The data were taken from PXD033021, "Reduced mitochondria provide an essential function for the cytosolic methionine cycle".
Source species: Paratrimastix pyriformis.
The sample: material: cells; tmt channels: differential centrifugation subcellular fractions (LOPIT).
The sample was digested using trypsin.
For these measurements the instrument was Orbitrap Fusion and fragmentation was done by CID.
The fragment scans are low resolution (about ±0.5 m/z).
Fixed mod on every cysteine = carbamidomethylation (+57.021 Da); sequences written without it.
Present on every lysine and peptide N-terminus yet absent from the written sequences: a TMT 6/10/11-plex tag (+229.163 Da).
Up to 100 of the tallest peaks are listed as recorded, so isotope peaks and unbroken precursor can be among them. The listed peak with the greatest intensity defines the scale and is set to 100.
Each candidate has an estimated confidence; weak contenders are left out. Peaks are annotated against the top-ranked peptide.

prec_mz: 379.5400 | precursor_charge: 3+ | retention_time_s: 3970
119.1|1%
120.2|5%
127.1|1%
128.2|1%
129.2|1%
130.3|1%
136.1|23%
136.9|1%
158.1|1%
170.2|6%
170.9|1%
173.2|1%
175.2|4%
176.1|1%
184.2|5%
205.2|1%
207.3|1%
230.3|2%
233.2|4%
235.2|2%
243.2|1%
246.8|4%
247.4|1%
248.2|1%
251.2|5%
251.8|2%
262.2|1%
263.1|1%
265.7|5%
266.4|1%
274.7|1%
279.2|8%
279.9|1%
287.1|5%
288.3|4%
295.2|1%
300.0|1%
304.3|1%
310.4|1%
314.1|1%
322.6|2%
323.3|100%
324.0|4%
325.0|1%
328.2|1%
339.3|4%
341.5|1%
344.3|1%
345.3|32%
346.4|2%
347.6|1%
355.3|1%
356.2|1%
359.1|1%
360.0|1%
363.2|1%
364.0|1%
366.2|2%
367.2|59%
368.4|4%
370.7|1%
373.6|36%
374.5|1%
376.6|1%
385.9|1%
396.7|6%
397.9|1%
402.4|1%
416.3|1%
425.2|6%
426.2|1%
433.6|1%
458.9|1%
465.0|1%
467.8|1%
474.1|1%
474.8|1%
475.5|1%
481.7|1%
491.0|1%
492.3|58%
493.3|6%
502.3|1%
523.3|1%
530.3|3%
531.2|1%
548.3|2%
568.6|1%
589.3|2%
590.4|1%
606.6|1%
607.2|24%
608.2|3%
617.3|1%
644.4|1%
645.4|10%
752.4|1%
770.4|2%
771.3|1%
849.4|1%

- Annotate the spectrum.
  b3++	323.3
b1+	367.2
y4+	492.3
prec-H2O+++	373.6
y3+	345.3
y5+	607.2
imm(Y)	136.1
b3+	645.4
b5++	425.2
y4+ 13C	493.3
b4++	396.7
b1++	184.2
b2++	265.7
imm(F)	120.2
b1+ 13C	368.4
a1+	339.3
y1+	175.2
y4++	246.8
b2+	530.3
y5+ 13C	608.2
y6+	770.4
y6+ 13C	771.3
b2+ 13C	531.2

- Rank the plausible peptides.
  HYDFGLR (prob. 99%)

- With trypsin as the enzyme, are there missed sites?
  Zero missed sites.

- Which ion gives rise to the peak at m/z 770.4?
  The ion y6+ gives the peak at m/z 770.4; it corresponds to the last 6 residues (YDFGLR), charge 1+.